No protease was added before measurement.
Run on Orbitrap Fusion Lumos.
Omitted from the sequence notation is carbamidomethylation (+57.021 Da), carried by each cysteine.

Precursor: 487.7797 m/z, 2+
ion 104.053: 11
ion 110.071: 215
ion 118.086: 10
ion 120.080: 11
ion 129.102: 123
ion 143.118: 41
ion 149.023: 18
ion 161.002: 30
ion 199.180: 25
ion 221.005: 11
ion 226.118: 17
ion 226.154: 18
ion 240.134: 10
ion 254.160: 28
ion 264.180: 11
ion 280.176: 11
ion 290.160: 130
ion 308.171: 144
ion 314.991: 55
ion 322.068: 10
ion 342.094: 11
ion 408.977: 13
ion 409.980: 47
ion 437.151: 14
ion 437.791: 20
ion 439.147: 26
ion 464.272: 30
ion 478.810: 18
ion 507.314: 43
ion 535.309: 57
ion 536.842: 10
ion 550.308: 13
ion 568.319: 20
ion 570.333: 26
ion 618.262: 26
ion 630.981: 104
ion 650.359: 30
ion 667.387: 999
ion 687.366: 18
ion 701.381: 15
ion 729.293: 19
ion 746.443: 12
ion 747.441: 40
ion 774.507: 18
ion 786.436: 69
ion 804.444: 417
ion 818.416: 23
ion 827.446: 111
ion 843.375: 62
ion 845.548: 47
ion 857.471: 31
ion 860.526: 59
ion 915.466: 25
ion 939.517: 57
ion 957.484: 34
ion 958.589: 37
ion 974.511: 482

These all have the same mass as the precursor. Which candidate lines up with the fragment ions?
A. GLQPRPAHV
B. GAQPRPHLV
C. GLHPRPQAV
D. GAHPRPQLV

C, i.e. GLHPRPQAV. b and y ions matched: 3 for A, 2 for B, 7 for C and 2 for D.

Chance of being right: 0.99
Marked peaks: 110.071 is H immonium, 118.086 is y1+, 143.118 is a2+, 226.118 is PQ internal, 254.160 is PR internal, 280.176 is a3+, 290.160 is b3-H2O+, 308.171 is b3+, 550.308 is PRPQA internal, 570.333 is y5+, 650.359 is y6-NH3+, 667.387 is y6+, 786.436 is b7+, 804.444 is y7+, 857.471 is b8+